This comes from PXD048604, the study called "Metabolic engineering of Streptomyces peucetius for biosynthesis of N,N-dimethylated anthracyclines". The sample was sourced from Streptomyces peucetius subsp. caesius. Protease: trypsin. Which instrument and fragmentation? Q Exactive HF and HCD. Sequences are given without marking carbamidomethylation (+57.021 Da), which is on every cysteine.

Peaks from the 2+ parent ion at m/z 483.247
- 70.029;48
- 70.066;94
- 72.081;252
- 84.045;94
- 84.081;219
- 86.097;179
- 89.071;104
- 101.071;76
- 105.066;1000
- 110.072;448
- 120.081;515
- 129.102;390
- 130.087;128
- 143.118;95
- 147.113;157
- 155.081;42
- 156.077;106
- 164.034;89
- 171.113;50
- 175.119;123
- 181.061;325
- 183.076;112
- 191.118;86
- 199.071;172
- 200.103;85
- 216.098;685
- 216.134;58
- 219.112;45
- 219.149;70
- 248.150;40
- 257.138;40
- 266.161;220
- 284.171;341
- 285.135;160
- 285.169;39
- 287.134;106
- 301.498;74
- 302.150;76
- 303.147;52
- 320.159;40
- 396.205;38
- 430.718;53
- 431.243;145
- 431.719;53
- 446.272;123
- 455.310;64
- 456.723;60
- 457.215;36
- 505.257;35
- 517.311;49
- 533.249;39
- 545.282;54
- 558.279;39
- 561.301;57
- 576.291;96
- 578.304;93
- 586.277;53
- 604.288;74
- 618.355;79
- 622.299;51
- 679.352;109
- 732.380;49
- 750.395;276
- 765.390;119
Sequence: SQATFFHK (confidence 99%)
Chemical formula: C45H64N12O12
Monoisotopic mass: 964.4767 Da
Intensity explained: 50%
Order not fixed by the main ion series: S1-Q2
Peak annotations: 84.045 is immonium Q-NH3, 84.081 is immonium K-NH3, 101.071 is immonium Q, 110.072 is immonium H, 120.081 is immonium F, 129.102 is y1-H2O+, 130.087 is y1-NH3+, 147.113 is y1+, 199.071 is b2-NH3+, 216.098 is b2+, 266.161 is y2-H2O+, 284.171 is y2+, 287.134 is b3+, 302.150 is int ATF-H2O, 320.159 is int ATF, 430.718 is y7-H2O++, 431.243 is y3+, 533.249 is int TFFH, 578.304 is y4+, 679.352 is y5+, 732.380 is y6-H2O+, 750.395 is y6+